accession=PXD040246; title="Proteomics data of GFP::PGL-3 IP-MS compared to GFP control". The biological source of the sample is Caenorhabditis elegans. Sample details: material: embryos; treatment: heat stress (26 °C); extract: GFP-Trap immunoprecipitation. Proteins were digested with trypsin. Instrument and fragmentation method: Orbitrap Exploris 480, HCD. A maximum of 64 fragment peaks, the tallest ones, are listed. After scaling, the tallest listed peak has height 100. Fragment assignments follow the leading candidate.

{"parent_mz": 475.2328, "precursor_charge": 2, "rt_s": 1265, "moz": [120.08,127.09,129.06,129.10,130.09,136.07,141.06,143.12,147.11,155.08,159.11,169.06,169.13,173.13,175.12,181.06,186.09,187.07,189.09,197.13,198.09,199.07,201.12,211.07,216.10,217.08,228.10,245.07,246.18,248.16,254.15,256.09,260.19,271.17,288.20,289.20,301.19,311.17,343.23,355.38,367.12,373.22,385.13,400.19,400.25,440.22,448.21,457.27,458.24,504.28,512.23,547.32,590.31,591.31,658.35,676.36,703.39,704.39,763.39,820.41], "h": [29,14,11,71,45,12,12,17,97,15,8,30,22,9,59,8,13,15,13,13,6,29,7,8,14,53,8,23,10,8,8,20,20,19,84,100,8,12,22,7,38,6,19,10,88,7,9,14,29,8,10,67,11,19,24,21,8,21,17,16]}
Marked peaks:
- 120.08: imm(F)
- 129.10: y1-18
- 130.09: y1-17
- 147.11: y1
- 169.06: b2-18
- 187.07: b2
- 246.18: y2
- 254.15: int GPV
- 256.09: b3-18
- 343.23: y3
- 385.13: b4-18
- 400.25: y4
- 547.32: y5
- 658.35: y6-18
- 676.36: y6
- 763.39: y7
- 820.41: y8
Interpretation: EGSEFGPVK (confident)
PTMs: none | Monoisotopic mass: 948.4553 Da | Matched intensity: 42% | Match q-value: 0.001 | Taxon: Caenorhabditis elegans | Order not fixed by the main ion series: none